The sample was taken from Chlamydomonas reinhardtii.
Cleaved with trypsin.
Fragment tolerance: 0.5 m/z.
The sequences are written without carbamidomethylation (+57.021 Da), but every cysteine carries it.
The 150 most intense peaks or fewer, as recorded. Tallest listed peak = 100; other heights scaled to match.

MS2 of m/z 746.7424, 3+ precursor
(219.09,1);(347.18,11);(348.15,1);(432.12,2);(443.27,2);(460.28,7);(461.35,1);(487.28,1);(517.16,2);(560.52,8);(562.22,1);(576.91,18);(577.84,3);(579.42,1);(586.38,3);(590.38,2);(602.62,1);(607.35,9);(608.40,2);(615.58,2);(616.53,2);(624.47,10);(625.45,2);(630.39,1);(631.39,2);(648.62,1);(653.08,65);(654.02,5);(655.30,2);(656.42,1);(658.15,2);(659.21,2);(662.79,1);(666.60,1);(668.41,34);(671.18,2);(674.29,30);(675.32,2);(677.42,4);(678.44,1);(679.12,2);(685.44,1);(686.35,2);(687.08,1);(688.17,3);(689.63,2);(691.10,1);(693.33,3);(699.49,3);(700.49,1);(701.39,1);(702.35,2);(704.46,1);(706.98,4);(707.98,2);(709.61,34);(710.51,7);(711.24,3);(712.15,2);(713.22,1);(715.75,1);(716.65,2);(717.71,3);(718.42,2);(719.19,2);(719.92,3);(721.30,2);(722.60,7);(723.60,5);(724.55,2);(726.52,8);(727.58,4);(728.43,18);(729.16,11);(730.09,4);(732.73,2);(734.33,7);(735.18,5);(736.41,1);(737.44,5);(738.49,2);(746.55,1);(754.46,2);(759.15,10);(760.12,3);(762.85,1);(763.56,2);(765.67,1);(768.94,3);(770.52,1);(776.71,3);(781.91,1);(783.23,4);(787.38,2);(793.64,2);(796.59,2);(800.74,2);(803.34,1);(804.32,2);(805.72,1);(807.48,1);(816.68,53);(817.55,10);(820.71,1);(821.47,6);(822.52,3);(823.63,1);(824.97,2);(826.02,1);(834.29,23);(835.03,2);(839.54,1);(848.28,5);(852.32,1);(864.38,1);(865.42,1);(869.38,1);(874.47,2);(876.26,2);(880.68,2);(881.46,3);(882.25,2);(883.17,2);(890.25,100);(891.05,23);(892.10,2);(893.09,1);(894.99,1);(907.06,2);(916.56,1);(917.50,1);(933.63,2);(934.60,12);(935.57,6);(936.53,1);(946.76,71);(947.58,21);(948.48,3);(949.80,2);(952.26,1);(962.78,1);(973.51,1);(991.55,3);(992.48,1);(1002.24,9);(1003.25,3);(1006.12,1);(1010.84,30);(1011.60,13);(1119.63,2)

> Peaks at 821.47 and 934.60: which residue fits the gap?
A gap of 113.13 fits leucine or isoleucine (L/I), residue mass 113.08.

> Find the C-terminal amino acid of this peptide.
Arginine [R].

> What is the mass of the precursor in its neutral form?
2237.205 Da. Working: subtract the proton mass 1.00728 from the m/z, then multiply by 3.

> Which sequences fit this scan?
AFQLFDVLGQGAIDFVTLKR [near certain]

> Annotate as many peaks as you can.
347.18 [b3] | 443.27 [b4-NH3] | 460.28 [b4] | 461.35 [b4 M+1] | 607.35 [b5] | 608.40 [b5 M+1] | 624.47 [y11++ or b12++] | 653.08 [y12++] | 674.29 [y18+++] | 709.61 [y13++] | 759.15 [y14++] | 816.68 [y15++] | 821.47 [b7] | 822.52 [b7 M+1] | 890.25 [y16++] | 934.60 [b8] | 935.57 [b8 M+1] | 946.76 [y17++] | 1010.84 [y18++]

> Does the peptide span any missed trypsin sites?
The peptide has 1, after K19.

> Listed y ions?
y12, y13, y14, y15, y16, y17 and y18.